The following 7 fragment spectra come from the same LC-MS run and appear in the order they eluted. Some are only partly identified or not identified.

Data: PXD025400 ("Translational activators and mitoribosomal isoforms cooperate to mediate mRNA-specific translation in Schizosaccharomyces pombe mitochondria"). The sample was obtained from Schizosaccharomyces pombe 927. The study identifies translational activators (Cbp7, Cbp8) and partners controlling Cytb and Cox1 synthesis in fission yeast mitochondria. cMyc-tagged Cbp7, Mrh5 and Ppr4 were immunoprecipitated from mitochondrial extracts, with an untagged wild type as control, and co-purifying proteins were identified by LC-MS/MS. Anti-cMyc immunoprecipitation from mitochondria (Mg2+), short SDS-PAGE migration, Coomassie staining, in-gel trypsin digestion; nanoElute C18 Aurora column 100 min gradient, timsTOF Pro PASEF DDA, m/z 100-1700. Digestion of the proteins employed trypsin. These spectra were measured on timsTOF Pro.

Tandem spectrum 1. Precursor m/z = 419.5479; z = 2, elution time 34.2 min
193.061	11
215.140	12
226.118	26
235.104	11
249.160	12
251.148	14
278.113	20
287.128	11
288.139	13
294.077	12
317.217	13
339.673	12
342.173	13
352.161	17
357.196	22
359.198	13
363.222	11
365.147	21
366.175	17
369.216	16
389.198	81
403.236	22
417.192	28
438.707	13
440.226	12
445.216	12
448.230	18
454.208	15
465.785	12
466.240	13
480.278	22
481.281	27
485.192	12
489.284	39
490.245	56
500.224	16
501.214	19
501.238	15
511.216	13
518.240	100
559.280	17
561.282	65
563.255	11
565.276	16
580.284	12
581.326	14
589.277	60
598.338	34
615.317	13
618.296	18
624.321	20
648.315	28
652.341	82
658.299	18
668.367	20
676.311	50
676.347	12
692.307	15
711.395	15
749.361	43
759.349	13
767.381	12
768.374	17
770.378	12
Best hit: none found

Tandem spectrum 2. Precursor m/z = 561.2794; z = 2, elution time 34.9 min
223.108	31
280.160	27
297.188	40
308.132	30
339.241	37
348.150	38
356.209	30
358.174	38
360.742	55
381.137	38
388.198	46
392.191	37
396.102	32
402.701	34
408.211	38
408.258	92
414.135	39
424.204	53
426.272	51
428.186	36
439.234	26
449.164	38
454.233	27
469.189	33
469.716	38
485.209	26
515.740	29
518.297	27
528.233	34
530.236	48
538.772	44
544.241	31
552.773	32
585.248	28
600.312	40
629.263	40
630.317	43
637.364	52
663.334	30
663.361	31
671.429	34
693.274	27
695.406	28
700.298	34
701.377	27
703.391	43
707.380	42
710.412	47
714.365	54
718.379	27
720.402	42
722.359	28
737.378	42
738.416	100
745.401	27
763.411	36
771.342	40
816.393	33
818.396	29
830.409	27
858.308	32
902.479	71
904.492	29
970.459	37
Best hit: KPISPNTYSD
Conf.: 50%
Ions assigned:
223.108	31	n/a
280.160	27	n/a
297.188	40	n/a
308.132	30	n/a
339.241	37	b(3)+
348.150	38	n/a
356.209	30	n/a
358.174	38	n/a
360.742	55	n/a
381.137	38	n/a
388.198	46	n/a
392.191	37	n/a
396.102	32	n/a
402.701	34	n/a
408.211	38	n/a
408.258	92	b(4)-H2O+
414.135	39	n/a
424.204	53	n/a
426.272	51	b(4)+
428.186	36	n/a
439.234	26	n/a
449.164	38	n/a
454.233	27	n/a
469.189	33	n/a
469.716	38	n/a
485.209	26	n/a
515.740	29	n/a
518.297	27	n/a
528.233	34	n/a
530.236	48	n/a
538.772	44	n/a
544.241	31	n/a
552.773	32	prec-NH3++
585.248	28	n/a
600.312	40	n/a
629.263	40	n/a
630.317	43	n/a
637.364	52	b(6)+
663.334	30	n/a
663.361	31	n/a
671.429	34	n/a
693.274	27	n/a
695.406	28	n/a
700.298	34	n/a
701.377	27	n/a
703.391	43	n/a
707.380	42	n/a
710.412	47	n/a
714.365	54	n/a
718.379	27	n/a
720.402	42	b(7)-H2O+
722.359	28	n/a
737.378	42	n/a
738.416	100	b(7)+
745.401	27	n/a
763.411	36	n/a
771.342	40	n/a
816.393	33	n/a
818.396	29	n/a
830.409	27	n/a
858.308	32	n/a
902.479	71	n/a
904.492	29	n/a
970.459	37	n/a

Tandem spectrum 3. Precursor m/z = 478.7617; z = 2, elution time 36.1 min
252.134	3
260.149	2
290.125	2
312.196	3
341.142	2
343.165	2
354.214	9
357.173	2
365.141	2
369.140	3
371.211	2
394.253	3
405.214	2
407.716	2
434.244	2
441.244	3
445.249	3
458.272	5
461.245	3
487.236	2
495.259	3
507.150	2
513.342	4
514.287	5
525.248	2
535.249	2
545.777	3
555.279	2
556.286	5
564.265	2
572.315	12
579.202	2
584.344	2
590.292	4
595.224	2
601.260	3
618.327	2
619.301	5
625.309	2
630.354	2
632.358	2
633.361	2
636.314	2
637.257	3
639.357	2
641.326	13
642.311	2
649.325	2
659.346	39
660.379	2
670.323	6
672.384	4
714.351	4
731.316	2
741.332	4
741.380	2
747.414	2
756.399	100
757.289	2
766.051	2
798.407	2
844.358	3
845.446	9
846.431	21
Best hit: SLPSNSPVR
Conf.: 90%
Ions assigned:
252.134	3	n/a
260.149	2	n/a
290.125	2	n/a
312.196	3	n/a
341.142	2	n/a
343.165	2	n/a
354.214	9	y(3)-NH3+
357.173	2	n/a
365.141	2	n/a
369.140	3	n/a
371.211	2	n/a
394.253	3	n/a
405.214	2	n/a
407.716	2	n/a
434.244	2	n/a
441.244	3	y(4)-NH3+
445.249	3	n/a
458.272	5	y(4)+
461.245	3	n/a
487.236	2	n/a
495.259	3	n/a
507.150	2	n/a
513.342	4	n/a
514.287	5	n/a
525.248	2	n/a
535.249	2	n/a
545.777	3	n/a
555.279	2	y(5)-NH3+
556.286	5	n/a
564.265	2	n/a
572.315	12	y(5)+
579.202	2	n/a
584.344	2	n/a
590.292	4	n/a
595.224	2	n/a
601.260	3	n/a
618.327	2	n/a
619.301	5	n/a
625.309	2	n/a
630.354	2	n/a
632.358	2	n/a
633.361	2	n/a
636.314	2	n/a
637.257	3	n/a
639.357	2	n/a
641.326	13	y(6)-H2O+
642.311	2	y(6)-NH3+
649.325	2	n/a
659.346	39	y(6)+
660.379	2	n/a
670.323	6	n/a
672.384	4	n/a
714.351	4	n/a
731.316	2	n/a
741.332	4	n/a
741.380	2	n/a
747.414	2	n/a
756.399	100	y(7)+
757.289	2	n/a
766.051	2	n/a
798.407	2	n/a
844.358	3	n/a
845.446	9	n/a
846.431	21	n/a

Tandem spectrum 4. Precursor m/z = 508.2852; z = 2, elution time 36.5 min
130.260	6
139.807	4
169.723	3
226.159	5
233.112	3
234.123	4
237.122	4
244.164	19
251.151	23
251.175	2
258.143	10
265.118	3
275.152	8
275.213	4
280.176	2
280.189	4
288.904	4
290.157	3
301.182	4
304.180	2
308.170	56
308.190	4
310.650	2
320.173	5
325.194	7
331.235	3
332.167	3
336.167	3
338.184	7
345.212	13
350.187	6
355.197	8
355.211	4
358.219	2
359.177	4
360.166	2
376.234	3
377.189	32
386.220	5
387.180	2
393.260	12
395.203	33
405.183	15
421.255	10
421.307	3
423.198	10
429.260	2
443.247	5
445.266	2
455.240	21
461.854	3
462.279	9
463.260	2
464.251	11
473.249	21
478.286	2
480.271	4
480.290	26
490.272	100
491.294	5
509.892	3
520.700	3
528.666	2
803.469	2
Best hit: unidentified

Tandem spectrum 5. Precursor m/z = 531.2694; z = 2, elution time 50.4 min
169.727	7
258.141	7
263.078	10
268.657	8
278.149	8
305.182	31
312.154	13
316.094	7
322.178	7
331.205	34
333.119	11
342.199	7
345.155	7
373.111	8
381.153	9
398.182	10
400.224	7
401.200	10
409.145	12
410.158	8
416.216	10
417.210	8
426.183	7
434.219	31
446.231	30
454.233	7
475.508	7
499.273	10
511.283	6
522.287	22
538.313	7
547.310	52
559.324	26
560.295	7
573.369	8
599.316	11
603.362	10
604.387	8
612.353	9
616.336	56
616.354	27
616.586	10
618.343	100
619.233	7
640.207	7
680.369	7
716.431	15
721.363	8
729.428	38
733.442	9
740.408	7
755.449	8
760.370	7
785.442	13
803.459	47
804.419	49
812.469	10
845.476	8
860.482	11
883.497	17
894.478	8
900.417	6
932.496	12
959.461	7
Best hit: EQWALESAK
Conf.: 95%
Ions assigned:
169.727	7	n/a
258.141	7	n/a
263.078	10	n/a
268.657	8	n/a
278.149	8	n/a
305.182	31	y(3)+
312.154	13	n/a
316.094	7	n/a
322.178	7	n/a
331.205	34	n/a
333.119	11	n/a
342.199	7	n/a
345.155	7	n/a
373.111	8	n/a
381.153	9	n/a
398.182	10	n/a
400.224	7	n/a
401.200	10	int ALES
409.145	12	n/a
410.158	8	n/a
416.216	10	y(4)-H2O+
417.210	8	n/a
426.183	7	b(3)-H2O+
434.219	31	y(4)+
446.231	30	n/a
454.233	7	n/a
475.508	7	n/a
499.273	10	n/a
511.283	6	n/a
522.287	22	n/a
538.313	7	n/a
547.310	52	y(5)+
559.324	26	n/a
560.295	7	n/a
573.369	8	n/a
599.316	11	n/a
603.362	10	n/a
604.387	8	n/a
612.353	9	n/a
616.336	56	n/a
616.354	27	n/a
616.586	10	n/a
618.343	100	y(6)+
619.233	7	n/a
640.207	7	n/a
680.369	7	n/a
716.431	15	n/a
721.363	8	n/a
729.428	38	n/a
733.442	9	n/a
740.408	7	n/a
755.449	8	n/a
760.370	7	n/a
785.442	13	n/a
803.459	47	n/a
804.419	49	y(7)+
812.469	10	n/a
845.476	8	n/a
860.482	11	n/a
883.497	17	n/a
894.478	8	n/a
900.417	6	n/a
932.496	12	y(8)+
959.461	7	n/a

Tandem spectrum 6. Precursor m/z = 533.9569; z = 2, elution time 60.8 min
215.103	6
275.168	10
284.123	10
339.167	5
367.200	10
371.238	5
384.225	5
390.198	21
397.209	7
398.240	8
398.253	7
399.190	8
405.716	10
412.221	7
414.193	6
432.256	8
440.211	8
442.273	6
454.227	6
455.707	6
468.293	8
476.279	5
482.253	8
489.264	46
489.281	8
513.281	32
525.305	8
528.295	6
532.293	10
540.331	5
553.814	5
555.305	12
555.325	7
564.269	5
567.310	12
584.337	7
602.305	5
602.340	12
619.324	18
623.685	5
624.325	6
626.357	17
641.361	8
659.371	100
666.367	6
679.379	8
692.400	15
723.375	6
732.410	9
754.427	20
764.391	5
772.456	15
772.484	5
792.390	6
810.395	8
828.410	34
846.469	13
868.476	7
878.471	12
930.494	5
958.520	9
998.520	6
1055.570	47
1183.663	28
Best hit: not identified

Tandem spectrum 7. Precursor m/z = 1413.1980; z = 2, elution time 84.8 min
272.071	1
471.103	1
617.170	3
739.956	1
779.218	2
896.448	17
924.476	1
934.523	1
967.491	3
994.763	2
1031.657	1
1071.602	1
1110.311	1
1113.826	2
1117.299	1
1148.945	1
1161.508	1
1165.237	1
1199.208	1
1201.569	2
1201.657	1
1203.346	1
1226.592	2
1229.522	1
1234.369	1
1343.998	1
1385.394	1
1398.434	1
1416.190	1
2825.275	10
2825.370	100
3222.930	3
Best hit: EGDTITIDQDIAVIDTSAAPPEGGSAGPK
Conf.: 60%
Ions assigned:
272.071	1	n/a
471.103	1	n/a
617.170	3	n/a
739.956	1	n/a
779.218	2	n/a
896.448	17	y(10)+
924.476	1	n/a
934.523	1	n/a
967.491	3	y(11)+
994.763	2	n/a
1031.657	1	n/a
1071.602	1	n/a
1110.311	1	n/a
1113.826	2	n/a
1117.299	1	n/a
1148.945	1	n/a
1161.508	1	n/a
1165.237	1	n/a
1199.208	1	n/a
1201.569	2	b(11)+
1201.657	1	n/a
1203.346	1	n/a
1226.592	2	y(14)+
1229.522	1	n/a
1234.369	1	n/a
1343.998	1	n/a
1385.394	1	n/a
1398.434	1	n/a
1416.190	1	n/a
2825.275	10	n/a
2825.370	100	prec+
3222.930	3	n/a